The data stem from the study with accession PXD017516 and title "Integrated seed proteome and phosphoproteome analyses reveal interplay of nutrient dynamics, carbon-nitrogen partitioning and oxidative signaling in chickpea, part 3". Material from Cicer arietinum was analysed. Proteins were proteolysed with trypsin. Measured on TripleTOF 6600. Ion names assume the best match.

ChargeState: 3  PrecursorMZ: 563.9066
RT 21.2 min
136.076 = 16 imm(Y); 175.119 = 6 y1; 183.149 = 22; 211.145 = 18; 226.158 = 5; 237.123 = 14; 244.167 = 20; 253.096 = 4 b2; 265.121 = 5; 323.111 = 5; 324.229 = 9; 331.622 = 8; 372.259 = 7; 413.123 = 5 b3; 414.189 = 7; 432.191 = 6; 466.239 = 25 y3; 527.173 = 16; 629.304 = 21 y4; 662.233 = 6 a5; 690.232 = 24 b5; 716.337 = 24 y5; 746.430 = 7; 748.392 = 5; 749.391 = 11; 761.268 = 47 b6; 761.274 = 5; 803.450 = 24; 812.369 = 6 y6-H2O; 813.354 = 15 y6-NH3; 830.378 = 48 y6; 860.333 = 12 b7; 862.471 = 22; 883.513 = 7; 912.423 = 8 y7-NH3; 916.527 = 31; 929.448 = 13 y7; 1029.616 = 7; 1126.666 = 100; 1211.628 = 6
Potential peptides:
1) DHC[+57.0215]NYAVNSYYQR - 99%
Mods: carbamidomethylation on C3
Molecular formula: C72H100N22O24S
Monoisotopic mass: 1688.7002 Da
Precursor error: -1.3 ppm
Cleavages seen: 9 of 12
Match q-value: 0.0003
Protein: PLASMODESMATA CALLOSE-BINDING PROTEIN 4 isoform X1 (LOC101489444, A0A1S2YIP1)
Position in protein: 64-76
Organism: Cicer arietinum
Neutral mass: 1688.698 Da
Residues whose order the peaks leave open: D1-H2, N4-Y5, Y11-Q12